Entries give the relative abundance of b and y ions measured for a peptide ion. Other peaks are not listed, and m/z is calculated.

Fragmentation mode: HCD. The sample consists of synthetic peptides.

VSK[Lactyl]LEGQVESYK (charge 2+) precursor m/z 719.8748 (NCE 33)
1. 147.113 = 0.23 = y1+
2. 187.108 = 0.07 = b2+
3. 310.176 = 0.13 = y2+
4. 387.224 = 0.24 = b3+
5. 397.208 = 0.30 = y3+
6. 500.308 = 0.05 = b4+
7. 526.251 = 0.23 = y4+
8. 625.319 = 0.17 = y5+
9. 626.825 = 0.05 = y10++
10. 753.378 = 0.05 = y6+
11. 810.399 = 0.57 = y7+
12. 939.442 = 1.00 = y8+
13. 1052.526 = 0.86 = y9+
14. 1252.642 = 0.11 = y10+
15. 1339.674 = 0.12 = y11+

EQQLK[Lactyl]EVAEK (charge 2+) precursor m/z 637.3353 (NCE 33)
1. 147.113 = 0.35 = y1+
2. 258.108 = 0.20 = b2+
3. 276.155 = 0.23 = y2+
4. 347.193 = 0.48 = y3+
5. 386.167 = 0.09 = b3+
6. 388.213 = 0.04 = y6++
7. 444.755 = 0.07 = y7++
8. 446.261 = 0.44 = y4+
9. 575.304 = 0.66 = y5+
10. 775.420 = 1.00 = y6+
11. 888.504 = 0.66 = y7+
12. 1016.562 = 0.48 = y8+

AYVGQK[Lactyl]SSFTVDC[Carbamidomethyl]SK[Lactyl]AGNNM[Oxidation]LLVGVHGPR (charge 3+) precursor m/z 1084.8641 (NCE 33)
1. 175.119 = 0.14 = y1+
2. 235.108 = 0.82 = b2+
3. 272.172 = 0.05 = y2+
4. 329.193 = 0.49 = y3+
5. 334.176 = 0.16 = b3+
6. 391.198 = 0.07 = b4+
7. 466.252 = 0.46 = y4+
8. 519.256 = 0.08 = b5+
9. 565.320 = 0.11 = y5+
10. 604.832 = 0.06 = y11++
11. 622.342 = 1.00 = y6+
12. 719.372 = 0.08 = b6+
13. 721.410 = 0.51 = y7+
14. 834.494 = 0.35 = y8+
15. 947.578 = 0.24 = y9+
16. 1094.614 = 0.06 = y10+
17. 1208.657 = 0.06 = y11+
18. 1379.721 = 0.28 = y13+
19. 1450.758 = 0.18 = y14+